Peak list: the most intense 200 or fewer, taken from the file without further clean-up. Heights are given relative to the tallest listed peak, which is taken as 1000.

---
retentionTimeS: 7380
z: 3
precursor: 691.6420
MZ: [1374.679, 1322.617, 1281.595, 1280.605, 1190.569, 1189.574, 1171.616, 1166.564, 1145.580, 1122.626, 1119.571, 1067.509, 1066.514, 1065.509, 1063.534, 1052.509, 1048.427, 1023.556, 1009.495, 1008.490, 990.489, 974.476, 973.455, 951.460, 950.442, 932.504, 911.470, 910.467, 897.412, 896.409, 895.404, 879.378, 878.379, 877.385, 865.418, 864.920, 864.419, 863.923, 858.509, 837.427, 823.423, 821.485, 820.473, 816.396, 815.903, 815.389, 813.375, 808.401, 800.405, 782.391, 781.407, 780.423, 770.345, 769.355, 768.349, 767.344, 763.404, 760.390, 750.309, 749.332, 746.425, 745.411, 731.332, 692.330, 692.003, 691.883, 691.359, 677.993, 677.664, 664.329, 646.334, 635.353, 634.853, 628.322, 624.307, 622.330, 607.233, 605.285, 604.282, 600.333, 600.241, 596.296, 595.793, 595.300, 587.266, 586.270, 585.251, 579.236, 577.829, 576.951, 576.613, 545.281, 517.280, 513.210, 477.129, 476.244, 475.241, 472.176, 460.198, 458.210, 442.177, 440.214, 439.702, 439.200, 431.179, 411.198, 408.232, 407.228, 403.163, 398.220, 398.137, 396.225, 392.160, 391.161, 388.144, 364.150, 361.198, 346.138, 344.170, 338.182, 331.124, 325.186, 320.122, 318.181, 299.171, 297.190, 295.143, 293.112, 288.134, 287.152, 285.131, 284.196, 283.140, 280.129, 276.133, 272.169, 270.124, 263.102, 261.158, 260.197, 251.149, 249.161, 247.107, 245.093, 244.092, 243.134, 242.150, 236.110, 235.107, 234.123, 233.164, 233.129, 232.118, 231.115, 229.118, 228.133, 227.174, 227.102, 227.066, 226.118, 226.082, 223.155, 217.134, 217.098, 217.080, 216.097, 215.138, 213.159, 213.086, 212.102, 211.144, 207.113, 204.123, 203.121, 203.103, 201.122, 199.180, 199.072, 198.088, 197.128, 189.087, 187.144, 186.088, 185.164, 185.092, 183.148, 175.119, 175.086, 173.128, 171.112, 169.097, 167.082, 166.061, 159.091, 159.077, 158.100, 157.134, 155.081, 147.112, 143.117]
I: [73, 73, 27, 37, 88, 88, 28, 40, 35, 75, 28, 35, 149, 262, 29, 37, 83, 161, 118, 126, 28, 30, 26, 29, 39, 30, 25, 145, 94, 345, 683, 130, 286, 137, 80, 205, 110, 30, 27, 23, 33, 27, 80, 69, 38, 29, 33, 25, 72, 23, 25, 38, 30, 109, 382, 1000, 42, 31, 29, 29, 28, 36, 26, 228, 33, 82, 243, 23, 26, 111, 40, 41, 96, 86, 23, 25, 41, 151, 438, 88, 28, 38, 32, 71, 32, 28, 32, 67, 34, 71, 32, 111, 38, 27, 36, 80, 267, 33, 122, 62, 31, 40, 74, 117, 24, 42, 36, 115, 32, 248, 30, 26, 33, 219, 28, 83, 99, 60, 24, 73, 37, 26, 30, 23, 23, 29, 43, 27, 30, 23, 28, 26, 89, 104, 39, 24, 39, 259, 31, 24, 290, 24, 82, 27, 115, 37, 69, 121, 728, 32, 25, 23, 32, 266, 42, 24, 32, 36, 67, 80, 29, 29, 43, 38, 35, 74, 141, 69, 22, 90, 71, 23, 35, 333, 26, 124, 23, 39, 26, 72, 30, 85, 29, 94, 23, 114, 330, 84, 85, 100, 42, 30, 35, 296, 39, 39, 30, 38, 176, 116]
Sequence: DFQWTDNTGLQYENWR
Chance of being right: 99%
Monoisotopic mass: 2071.9024 Da
Precursor mass error: +0.8 ppm
Explained intensity: 48%
Protein match: Neurocan core protein (Ncan, P55066)
Protein's organism: Mus musculus
Measured neutral mass: 2071.904 Da
Residues whose order the peaks leave open: D1-F2, W4-D6
Annotation: int GL-CO at 143.117, int TG at 159.077, immonium W at 159.091, int GL at 171.112, y(1)+ at 175.119, int TD-CO at 189.087, int NT-H2O at 198.088, int TD-H2O at 199.072, int NT at 216.097, int TD at 217.080, int EN-H2O at 226.082, a(2)+ at 235.107, a(2)+ isotope at 236.110, int LQ at 242.150, int EN at 244.092, int EN isotope at 245.093, b(2)+ at 263.102, int WT-H2O at 270.124, int FQ at 276.133, int WT at 288.134, int YE at 293.112, int GLQ at 299.171, int TDN at 331.124, y(2)-NH3+ at 344.170, y(2)+ at 361.198, int DNTG at 388.144, b(3)+ at 391.161, b(3)+ isotope at 392.160, int WTD at 403.163, y(6)-H2O++ at 439.200, y(6)-H2O++ isotope at 439.702, y(3)-NH3+ at 458.210, y(3)+ at 475.241, y(3)+ isotope at 476.244, y(4)-H2O+ at 586.270, y(4)+ at 604.282, y(4)+ isotope at 605.285, y(5)-H2O+ at 749.332, y(5)+ at 767.344, y(5)+ isotope at 768.349, y(5)+ 2nd isotope at 769.355, y(6)-H2O+ at 877.385, y(6)-NH3+ at 878.379, y(6)-NH3+ isotope at 879.378, y(6)+ at 895.404, y(6)+ isotope at 896.409, y(6)+ 2nd isotope at 897.412, y(7)+ at 1008.490, y(7)+ isotope at 1009.495, y(8)+ at 1065.509, y(8)+ isotope at 1066.514, y(8)+ 2nd isotope at 1067.509, y(9)+ at 1166.564, y(10)+ at 1280.605

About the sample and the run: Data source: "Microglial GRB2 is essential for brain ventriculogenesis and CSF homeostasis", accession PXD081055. This one is from Mus musculus. Sample details: material: whole brain; genotype: wild type (Grb2 fl/fl control). enzyme=trypsin. Fragmentation was carried out by HCD, with Q Exactive Plus as the instrument.